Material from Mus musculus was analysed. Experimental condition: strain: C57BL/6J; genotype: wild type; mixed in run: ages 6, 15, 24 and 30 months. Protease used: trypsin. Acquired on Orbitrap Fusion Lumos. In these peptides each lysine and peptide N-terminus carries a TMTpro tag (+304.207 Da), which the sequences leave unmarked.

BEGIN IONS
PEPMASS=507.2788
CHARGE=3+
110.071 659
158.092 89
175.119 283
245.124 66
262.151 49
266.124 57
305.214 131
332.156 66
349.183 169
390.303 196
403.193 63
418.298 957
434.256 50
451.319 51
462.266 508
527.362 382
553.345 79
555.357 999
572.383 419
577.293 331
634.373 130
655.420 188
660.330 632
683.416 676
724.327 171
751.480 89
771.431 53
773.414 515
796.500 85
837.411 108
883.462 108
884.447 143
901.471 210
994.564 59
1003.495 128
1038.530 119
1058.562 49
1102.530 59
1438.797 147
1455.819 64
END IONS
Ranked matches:
  LHQLM[Oxidation]DLSSR (prob. 99%)
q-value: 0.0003; Species: Mus musculus; Order not fixed by the main ion series: none
Peak identities: b(2) at 555.357 | b(1) at 418.298 | b(3) at 683.416 | H immonium at 110.071 | y(6)-64 at 660.330 | y(7)-64 at 773.414 | y(4) at 462.266 | a(2) at 527.362 | y(5) at 577.293 | y(1) at 175.119 | y(8)-64 at 901.471 | a(1) at 390.303 | a(3) at 655.420 | y(6) at 724.327 | y(3) at 349.183 | tag ion at 305.214 | y(9)-64 at 1038.530 | y(7) at 837.411 | y(1)-17 at 158.092 | b(4) at 796.500 | y(2)-17 at 245.124 | y(3)-17 at 332.156 | y(9) at 1102.530 | b(6)-64 at 994.564 | internal HQ at 266.124 | y(2) at 262.151 | b(6) at 1058.562